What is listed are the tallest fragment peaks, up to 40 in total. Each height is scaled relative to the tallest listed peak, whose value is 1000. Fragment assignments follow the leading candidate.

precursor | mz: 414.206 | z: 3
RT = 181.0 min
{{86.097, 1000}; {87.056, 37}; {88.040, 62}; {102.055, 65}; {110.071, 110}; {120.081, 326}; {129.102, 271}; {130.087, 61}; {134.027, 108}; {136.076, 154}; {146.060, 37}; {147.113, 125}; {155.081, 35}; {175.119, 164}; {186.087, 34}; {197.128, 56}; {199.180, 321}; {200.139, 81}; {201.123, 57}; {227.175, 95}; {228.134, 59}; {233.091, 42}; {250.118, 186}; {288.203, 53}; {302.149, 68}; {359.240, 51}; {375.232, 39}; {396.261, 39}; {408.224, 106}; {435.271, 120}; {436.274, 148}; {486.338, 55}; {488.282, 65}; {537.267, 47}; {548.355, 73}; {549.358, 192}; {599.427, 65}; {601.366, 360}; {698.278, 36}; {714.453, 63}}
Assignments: 86.097 -> imm(L/I), 102.055 -> imm(E), 120.081 -> imm(F), 129.102 -> y1-H2O, 130.087 -> y1-NH3, 147.113 -> y1, 302.149 -> int(PGF), 396.261 -> b4, 408.224 -> y4, 537.267 -> y5, 698.278 -> y6
Putative peptide: KIPGFC[Carboxymethyl]EGGFK - 99%
PTMs: carboxymethylation on C6 | Elemental formula: C57H85N13O16S | Monoisotopic mass: 1239.5958 Da | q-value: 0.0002 | Source protein: Serine incorporator 3 (SERINC3, F7DZ63) | Neutral mass: 1239.596 Da | Order not fixed by the main ion series: K1-G4, G8-F10

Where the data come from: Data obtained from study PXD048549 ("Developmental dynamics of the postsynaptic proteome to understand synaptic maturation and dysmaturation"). Organisms in this study: Callithrix jacchus and Mus musculus. Postsynaptic density purified by differential and sucrose gradient centrifugation; reduction, carboxymethylation, desalting, trypsin digestion; nano-LC C18 250 min gradient on Q Exactive HF-X, positive mode, top-10 data-dependent acquisition, label-free quantification. Sample details: health: normal; time: adult; extract: postsynaptic density fraction. Enzyme: trypsin. The peptide ions were fragmented by HCD; the mass spectrometer was Q Exactive HF-X.